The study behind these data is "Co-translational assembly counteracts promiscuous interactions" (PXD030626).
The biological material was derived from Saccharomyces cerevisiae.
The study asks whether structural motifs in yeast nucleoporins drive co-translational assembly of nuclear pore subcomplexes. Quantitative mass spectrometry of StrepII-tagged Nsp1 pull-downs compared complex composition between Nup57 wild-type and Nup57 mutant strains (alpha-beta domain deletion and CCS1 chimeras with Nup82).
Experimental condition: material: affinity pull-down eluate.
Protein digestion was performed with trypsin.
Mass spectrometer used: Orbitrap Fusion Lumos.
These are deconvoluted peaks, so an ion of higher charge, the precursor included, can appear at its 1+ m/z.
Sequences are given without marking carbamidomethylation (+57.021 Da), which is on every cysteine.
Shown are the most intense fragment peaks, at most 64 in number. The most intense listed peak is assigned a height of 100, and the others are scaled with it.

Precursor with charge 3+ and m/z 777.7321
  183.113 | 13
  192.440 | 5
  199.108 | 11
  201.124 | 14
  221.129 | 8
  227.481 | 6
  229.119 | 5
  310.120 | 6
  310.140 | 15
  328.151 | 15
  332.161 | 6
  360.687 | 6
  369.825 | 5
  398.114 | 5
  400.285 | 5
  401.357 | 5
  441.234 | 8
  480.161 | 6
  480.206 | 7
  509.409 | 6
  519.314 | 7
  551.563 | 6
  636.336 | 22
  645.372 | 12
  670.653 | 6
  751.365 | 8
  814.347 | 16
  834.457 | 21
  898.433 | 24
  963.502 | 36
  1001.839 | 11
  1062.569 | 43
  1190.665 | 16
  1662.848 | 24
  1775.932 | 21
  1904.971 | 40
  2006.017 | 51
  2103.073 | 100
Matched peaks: 519.314 = y5, 834.457 = y8, 963.502 = y9, 1062.569 = y10, 1190.665 = y11, 645.372 = y12²⁺, 1662.848 = y15, 1775.932 = y16, 1904.971 = y17, 2006.017 = y18, 2103.073 = y19, 229.119 = b2, 898.433 = b16-NH3²⁺, 201.124 = a2, 199.108 = int. PT, 310.140 = int. PTE-H2O, 328.151 = int. PTE, 441.234 = int. PTEI
Potential peptides:
- LDPTEIEEDVKVESLDASTLK (0.99)
Modifications: none | Chemical formula: C100H167N23O40 | Calculated mass: 2330.1741 Da | Bond coverage: 11 of 20 | From protein: Pescadillo homolog (NOP7, P53261) | Location: 275-295 | Neutral mass: 2330.174 Da | Stretches of unproven order: L1-D2, E7-D9, S14-D16, A17-K21